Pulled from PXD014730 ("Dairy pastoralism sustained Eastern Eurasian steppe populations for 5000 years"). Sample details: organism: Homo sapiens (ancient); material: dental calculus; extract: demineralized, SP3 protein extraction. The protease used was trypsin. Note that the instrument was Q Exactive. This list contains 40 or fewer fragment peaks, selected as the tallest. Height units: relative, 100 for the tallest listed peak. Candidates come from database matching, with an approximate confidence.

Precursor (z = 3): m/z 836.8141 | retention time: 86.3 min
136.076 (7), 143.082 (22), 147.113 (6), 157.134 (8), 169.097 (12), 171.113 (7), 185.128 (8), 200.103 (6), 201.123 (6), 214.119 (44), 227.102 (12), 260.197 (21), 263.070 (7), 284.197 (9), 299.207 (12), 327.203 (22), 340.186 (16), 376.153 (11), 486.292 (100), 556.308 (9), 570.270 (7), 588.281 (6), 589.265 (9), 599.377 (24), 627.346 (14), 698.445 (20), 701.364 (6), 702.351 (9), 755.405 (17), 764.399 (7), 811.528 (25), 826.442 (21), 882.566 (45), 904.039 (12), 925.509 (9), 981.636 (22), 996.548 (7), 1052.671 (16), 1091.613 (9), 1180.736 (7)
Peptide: AAALNM[Oxidation]IPTKTGAAQAVALVLPELK selected as M+1 - 0.45 or AAALN[Deamidated]M[Oxidation]IPTKTGAAQAVALVLPELK - 0.40 or none of these - 0.15
A deamidated peptide is hard to tell from a heavier isotope of the unmodified one.
Measured neutral mass: 2507.420 Da (M+1 peak)
Identified fragments for the leading candidate:
| m/z | ion |
|---|---|
| 486.29 | y4 |
| 882.57 | y8 |
| 214.12 | b3 |
| 811.53 | y7 |
| 599.38 | y5 |
| 143.08 | b2 |
| 327.20 | b4 |
| 981.64 | y9 |
| 260.20 | y2 |
| 698.45 | y6 |
| 1052.67 | y10 |
| 340.19 | internal LPE |
| 227.10 | internal PE |
| 904.04 | y18++ |
| 299.21 | a4 |
| 284.20 | internal VAL |
| 556.31 | internal PTKTGA |
| 157.13 | internal AL-CO |
| 185.13 | internal AL |
| 1180.74 | y11 |
| 570.27 | b6-H2O |
| 171.11 | internal AV |
| 588.28 | b6 |
| 147.11 | y1 |
| 701.36 | b7 |
| 200.10 | internal AQ |